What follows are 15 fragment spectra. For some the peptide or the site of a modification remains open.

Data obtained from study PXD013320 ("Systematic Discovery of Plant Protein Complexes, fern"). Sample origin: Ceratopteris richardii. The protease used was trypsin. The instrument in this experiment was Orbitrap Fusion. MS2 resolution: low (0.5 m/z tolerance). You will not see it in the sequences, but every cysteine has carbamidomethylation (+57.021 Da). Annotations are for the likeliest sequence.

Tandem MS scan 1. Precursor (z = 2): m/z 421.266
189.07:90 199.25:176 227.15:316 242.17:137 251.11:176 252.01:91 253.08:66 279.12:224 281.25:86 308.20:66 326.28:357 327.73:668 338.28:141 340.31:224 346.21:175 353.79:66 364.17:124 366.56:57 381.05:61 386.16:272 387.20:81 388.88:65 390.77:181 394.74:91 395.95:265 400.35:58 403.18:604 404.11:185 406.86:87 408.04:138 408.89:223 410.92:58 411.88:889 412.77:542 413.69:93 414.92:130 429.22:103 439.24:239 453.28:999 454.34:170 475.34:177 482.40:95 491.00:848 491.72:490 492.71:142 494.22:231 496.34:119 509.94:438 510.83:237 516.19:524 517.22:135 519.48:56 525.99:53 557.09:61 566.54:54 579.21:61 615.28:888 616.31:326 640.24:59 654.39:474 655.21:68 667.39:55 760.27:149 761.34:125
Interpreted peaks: 346.21 (y4), 403.18 (y5 +G), 516.19 (y6 +I), 615.28 (y7 +V), 227.15 (b2 +IL), 326.28 (b3 +V), 439.24 (b4 +I), 496.34 (b5 +G), 667.39 (b8 +GGG), 386.16 (y5-NH3), 308.20 (b3-H2O), 411.88 (p-H2O 2+), 387.20 (y5-NH3 isotope), 404.11 (y5 isotope), 517.22 (y6 isotope), 616.31 (y7 isotope)
Best candidate: ILVIGGGGR [0.85]
Elemental formula: C37H68N12O10; Bond coverage: 5 of 8; Order taken from the database: none

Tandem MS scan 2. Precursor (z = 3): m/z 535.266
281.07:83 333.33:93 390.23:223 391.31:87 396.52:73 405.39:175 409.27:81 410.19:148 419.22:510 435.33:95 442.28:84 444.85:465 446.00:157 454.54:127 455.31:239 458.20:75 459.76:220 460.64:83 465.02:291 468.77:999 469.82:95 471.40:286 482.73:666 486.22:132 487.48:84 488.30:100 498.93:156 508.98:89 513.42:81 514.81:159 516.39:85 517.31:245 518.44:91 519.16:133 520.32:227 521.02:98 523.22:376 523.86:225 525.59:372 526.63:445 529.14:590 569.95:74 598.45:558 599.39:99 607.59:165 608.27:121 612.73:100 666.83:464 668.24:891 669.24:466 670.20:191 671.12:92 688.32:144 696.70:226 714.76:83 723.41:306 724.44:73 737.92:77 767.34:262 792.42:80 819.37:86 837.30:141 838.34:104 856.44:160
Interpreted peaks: 333.33 (y3 +TGR), 390.23 (y4 +G), 668.24 (y6 +MF), 767.34 (y7 +V), 569.95 (y10 2+ +FSH), 598.45 (y11 2+ +G), 666.83 (y12 2+ +H), 444.85 (y12 3+), 723.41 (y13 2+ +L), 482.73 (y13 3+), 409.27 (b4), 837.30 (b8), 419.22 (b8 2+), 468.77 (b9 2+ +V), 458.20 (b13 3+), 529.14 (p-H2O 3+), 669.24 (y6 isotope)
Best candidate: GTLHGFSHVMFGTGR [0.98]
Elemental formula: C71H106N22O19S; Bond coverage: 9 of 14; Order taken from the database: G1-T2, F6-H8, M10-F11, G14-R15

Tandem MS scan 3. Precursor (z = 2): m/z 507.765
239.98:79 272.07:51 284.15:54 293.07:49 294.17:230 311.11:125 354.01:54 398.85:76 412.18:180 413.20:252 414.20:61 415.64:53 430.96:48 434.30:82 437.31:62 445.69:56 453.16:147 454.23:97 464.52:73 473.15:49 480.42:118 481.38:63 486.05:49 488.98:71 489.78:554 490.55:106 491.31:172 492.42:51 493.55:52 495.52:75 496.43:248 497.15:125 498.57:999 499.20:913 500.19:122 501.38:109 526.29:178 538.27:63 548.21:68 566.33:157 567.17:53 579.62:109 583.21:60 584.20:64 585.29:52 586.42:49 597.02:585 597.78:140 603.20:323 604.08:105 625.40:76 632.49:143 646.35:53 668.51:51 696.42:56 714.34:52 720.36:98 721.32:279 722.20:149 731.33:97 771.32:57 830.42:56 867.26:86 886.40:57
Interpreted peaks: no assignments
Best candidate: no peptide assigned

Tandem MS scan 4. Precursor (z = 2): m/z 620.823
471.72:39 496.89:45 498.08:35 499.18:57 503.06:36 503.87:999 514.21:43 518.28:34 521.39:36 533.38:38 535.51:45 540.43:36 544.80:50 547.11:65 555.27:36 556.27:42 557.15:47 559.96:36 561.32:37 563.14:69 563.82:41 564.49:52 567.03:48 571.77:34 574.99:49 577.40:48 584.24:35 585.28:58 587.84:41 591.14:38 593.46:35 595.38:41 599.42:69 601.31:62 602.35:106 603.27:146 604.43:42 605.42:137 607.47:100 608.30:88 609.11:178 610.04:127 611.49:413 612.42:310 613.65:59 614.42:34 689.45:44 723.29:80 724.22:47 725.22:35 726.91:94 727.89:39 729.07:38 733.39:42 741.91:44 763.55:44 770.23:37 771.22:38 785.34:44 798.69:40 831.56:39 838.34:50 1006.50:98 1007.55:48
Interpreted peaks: 838.34 (y7), 1006.50 (y9 +PA), 503.87 (y9 2+), 499.18 (b5-H2O), 602.35 (a6), 1007.55 (y9 isotope)
Best candidate: FSPANLFLGM(ox)K [0.35]

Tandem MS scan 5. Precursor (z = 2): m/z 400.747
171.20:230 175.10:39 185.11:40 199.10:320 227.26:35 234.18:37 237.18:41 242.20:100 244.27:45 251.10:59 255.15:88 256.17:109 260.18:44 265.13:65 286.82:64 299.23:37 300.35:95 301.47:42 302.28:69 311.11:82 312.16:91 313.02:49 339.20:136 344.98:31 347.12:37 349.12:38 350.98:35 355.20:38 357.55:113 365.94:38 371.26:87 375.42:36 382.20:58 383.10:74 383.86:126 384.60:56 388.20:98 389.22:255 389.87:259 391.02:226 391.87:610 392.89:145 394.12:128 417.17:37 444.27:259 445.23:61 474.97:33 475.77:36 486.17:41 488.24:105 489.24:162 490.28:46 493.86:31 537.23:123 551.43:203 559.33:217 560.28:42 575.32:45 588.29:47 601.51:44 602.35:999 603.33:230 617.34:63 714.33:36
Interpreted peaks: no assignments
Best candidate: no peptide assigned

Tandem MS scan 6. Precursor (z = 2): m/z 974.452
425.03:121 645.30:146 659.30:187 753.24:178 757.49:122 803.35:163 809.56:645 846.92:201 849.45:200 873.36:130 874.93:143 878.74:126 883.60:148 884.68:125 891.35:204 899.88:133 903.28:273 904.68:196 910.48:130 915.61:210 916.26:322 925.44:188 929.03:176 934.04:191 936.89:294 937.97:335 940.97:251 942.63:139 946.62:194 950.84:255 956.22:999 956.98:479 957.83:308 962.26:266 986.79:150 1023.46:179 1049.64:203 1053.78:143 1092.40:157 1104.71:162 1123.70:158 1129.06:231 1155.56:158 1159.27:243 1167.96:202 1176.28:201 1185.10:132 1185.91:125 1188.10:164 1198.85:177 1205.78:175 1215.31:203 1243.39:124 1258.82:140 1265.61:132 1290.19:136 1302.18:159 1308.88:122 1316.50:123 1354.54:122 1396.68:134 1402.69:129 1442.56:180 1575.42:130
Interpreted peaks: no assignments
Best candidate: unassigned

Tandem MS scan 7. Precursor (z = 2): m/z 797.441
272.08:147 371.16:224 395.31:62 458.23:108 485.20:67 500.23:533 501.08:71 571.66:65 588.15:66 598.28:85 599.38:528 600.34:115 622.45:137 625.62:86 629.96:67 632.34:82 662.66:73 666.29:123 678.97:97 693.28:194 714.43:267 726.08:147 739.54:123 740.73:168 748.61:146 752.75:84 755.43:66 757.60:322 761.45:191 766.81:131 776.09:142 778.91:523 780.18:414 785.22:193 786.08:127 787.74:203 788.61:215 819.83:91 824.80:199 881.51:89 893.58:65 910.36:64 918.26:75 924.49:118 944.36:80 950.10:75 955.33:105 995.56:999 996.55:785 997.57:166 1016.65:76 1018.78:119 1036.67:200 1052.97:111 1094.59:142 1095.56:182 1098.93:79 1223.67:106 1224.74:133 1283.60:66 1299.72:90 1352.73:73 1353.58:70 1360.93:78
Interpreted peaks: 714.43 (y6), 995.56 (y9 +PLA), 1094.59 (y10 +V), 1223.67 (y11 +E), 272.08 (b3 +(ac)-ASA), 371.16 (b4 +V), 500.23 (b5 +E), 599.38 (b6 +V), 881.51 (y8-NH3), 788.61 (p-H2O 2+), 501.08 (b5 isotope), 996.55 (y9 isotope)
Best candidate: (ac)-ASAVEVPLAPLEEVK [0.90]
Elemental formula: C72H120N16O24; Bond coverage: 5 of 14; Order taken from the database: A1-A3, P7-A9, P10-K15

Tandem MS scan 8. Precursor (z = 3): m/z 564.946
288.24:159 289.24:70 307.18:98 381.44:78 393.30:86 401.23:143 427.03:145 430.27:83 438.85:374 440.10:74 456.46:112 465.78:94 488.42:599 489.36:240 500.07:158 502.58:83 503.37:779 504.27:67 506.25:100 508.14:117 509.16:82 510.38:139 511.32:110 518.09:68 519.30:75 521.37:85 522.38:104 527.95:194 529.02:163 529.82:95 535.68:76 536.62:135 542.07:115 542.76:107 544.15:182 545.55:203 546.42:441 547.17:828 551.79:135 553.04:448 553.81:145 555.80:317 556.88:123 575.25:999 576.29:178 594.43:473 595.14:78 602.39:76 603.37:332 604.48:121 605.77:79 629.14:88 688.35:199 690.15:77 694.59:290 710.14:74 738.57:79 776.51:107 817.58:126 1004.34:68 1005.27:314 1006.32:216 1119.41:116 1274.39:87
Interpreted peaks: 438.85 (y6 2+), 518.09 (y8 2+ +AS), 546.42 (y9 2+ +G), 488.42 (b4), 602.39 (b5 +N), 817.58 (b8 +GAS), 603.37 (y4 or y10 2+)
Best candidate: FNIINGASSWNQWR [0.40]

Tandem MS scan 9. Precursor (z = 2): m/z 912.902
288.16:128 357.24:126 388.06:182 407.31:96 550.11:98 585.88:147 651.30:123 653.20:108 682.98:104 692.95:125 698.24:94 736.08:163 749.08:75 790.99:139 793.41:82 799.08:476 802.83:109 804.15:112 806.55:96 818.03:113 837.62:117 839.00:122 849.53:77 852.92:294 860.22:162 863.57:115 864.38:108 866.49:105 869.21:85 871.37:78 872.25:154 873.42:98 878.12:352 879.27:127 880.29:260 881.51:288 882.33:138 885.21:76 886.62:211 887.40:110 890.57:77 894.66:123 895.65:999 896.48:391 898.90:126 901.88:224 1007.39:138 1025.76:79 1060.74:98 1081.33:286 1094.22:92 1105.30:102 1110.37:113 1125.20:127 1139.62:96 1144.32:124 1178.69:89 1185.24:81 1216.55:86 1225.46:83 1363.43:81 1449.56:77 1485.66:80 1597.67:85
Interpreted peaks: no assignments
Best candidate: no reliable match

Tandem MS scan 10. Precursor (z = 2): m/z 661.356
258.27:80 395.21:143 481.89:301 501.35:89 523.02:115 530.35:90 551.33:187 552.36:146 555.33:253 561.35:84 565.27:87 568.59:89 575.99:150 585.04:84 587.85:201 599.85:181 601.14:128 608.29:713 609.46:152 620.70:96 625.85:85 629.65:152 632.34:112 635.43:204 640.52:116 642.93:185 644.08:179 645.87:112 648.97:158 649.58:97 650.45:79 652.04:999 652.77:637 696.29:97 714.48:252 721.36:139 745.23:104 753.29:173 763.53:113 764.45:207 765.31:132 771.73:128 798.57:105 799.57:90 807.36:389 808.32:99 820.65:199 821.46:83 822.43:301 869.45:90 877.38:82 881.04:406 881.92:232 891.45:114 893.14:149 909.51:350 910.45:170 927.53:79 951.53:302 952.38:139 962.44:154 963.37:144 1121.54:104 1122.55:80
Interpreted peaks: no assignments
Best candidate: no reliable match

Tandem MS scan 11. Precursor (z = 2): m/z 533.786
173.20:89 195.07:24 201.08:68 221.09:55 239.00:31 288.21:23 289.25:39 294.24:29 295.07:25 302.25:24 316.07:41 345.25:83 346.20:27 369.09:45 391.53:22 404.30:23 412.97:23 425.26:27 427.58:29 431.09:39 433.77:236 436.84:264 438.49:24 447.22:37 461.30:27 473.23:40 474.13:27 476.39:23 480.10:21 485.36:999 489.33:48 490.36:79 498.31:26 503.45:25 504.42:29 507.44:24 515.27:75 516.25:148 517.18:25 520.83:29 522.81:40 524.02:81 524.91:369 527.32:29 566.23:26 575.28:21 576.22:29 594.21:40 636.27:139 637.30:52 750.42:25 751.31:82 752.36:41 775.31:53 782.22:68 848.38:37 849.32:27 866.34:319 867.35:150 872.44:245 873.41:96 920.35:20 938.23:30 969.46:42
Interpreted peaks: 289.25 (y2 +NR), 447.22 (y4 +TG), 575.28 (y5 +Q), 775.31 (y7 +SL), 872.44 (y8 +P), 436.84 (y8 2+), 969.46 (y9 +P), 485.36 (y9 2+), 195.07 (b2 +PP), 524.91 (p-H2O 2+), 873.41 (y8 isotope)
Best candidate: PPPSLQTGNR [0.95]
Elemental formula: C45H75N15O15; Bond coverage: 6 of 9; Order taken from the database: S4-L5, T7-G8, N9-R10

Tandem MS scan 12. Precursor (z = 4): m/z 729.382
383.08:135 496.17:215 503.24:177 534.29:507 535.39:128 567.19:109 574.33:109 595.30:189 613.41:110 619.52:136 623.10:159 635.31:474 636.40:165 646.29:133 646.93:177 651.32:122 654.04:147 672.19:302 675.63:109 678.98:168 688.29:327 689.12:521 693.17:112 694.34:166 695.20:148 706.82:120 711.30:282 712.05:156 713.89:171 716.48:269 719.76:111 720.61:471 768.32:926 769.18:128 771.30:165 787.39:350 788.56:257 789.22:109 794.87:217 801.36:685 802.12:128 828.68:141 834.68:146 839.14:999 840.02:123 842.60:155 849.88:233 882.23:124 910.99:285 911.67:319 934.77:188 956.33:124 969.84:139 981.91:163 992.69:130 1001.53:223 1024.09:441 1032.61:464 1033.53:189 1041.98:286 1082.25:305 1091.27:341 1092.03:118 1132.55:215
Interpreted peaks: 534.29 (y4), 635.31 (y5 +T), 768.32 (y22 3+), 801.36 (y23 3+ +V), 839.14 (y24 3+ +L), 613.41 (b6), 828.68 (b17 2+), 1091.27 (b22 2+), 383.08 (b4-H2O), 496.17 (b5-H2O), 595.30 (b6-H2O), 1032.61 (b21-H2O 2+), 1082.25 (b22-H2O 2+), 934.77 (b19 2+ or y8), 535.39 (y4 isotope), 636.40 (y5 isotope)
Best candidate: EGDVLVTNHPAAGGSHLPDITVVTPVYR [0.90]
Elemental formula: C129H204N36O41; Bond coverage: 7 of 27; Order taken from the database: E1-V4, T7-L17, P18-V22, P25-R28

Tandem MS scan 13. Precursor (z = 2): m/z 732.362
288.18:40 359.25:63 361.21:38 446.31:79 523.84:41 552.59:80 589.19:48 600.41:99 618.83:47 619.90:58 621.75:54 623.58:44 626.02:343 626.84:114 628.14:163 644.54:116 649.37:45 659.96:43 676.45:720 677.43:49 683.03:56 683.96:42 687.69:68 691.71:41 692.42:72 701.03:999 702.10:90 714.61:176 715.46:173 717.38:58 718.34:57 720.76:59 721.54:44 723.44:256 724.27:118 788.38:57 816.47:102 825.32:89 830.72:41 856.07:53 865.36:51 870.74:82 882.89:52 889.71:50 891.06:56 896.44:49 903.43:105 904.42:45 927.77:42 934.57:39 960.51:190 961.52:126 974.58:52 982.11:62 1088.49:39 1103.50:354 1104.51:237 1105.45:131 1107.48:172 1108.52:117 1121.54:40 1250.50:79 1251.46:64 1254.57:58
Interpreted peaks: no assignments
Best candidate: none found

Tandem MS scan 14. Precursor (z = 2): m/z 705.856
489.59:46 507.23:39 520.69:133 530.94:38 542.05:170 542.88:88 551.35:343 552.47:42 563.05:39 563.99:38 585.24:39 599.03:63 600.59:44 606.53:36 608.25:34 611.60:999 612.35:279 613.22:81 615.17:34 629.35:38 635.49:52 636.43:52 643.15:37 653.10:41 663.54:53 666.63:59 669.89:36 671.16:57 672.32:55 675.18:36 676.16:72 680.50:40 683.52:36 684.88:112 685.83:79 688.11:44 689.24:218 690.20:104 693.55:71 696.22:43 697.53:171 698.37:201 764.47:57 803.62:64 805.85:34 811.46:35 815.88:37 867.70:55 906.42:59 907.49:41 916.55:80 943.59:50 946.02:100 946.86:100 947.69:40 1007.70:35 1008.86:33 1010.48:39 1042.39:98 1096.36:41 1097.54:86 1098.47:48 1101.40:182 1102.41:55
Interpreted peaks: no assignments
Best candidate: no reliable match

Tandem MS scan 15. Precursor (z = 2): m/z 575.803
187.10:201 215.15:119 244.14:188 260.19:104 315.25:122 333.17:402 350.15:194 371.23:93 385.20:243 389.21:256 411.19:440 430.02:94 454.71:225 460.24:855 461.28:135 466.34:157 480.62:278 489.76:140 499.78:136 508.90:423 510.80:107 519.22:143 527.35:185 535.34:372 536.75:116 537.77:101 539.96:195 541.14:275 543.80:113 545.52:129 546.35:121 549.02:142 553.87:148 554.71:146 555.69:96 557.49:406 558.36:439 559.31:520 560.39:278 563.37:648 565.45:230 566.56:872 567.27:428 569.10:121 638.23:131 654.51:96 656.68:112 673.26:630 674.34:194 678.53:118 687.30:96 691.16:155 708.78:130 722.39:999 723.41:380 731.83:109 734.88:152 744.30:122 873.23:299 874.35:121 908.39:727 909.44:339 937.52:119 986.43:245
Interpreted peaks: 260.19 (y2 +IK), 389.21 (y3 +E), 460.24 (y4 +A), 559.31 (y5 +V), 722.39 (y6 +Y), 908.39 (y8 +GE), 454.71 (y8 2+), 371.23 (y3-H2O), 411.19 (b4-H2O), 673.26 (b6-H2O), 744.30 (b7-H2O), 986.43 (b9-H2O), 215.15 (a2), 566.56 (p-H2O 2+), 461.28 (y4 isotope), 674.34 (b6-H2O isotope), 723.41 (y6 isotope), 909.44 (y8 isotope)
Best candidate: EIGEYVAEIK [0.98]
Elemental formula: C52H83N11O18; Bond coverage: 6 of 9; Order taken from the database: E1-I2, G3-E4, I9-K10